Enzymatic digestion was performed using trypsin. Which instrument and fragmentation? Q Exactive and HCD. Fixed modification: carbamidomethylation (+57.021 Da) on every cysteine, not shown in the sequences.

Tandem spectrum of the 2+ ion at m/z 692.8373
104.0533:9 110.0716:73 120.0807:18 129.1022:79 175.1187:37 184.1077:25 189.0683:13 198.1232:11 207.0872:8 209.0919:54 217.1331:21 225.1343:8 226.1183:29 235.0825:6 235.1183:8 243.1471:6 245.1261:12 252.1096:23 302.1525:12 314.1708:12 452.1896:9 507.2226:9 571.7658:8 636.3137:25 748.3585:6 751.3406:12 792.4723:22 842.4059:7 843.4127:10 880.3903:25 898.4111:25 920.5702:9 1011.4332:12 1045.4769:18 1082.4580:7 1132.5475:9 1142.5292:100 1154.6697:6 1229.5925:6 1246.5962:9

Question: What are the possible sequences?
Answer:
* NKPFFDICTSR	98%

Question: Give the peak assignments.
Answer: y1 (175.12), y5 (636.31), y6 (751.34), y7 (898.41), y8 (1045.48), y9 (1142.53), y9^2 (571.77), b2 (243.15), y2-NH3 (245.13), y7-H2O (880.39), b2-H2O (225.13), b2-NH3 (226.12), internal-PFFD (507.22), F immonium (120.08)

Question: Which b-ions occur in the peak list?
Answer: b2.

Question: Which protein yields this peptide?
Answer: mRNA-capping enzyme (RNGTT, O60942), residues 412 to 422.

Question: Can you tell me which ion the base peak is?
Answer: The peak at m/z 1142.5292 is the ion y9, which here means the last 9 residues (PFFDICTSR), charge 1+.

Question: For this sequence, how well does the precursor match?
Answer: The theoretical m/z is 692.8375, which gives an error of -0.3 ppm.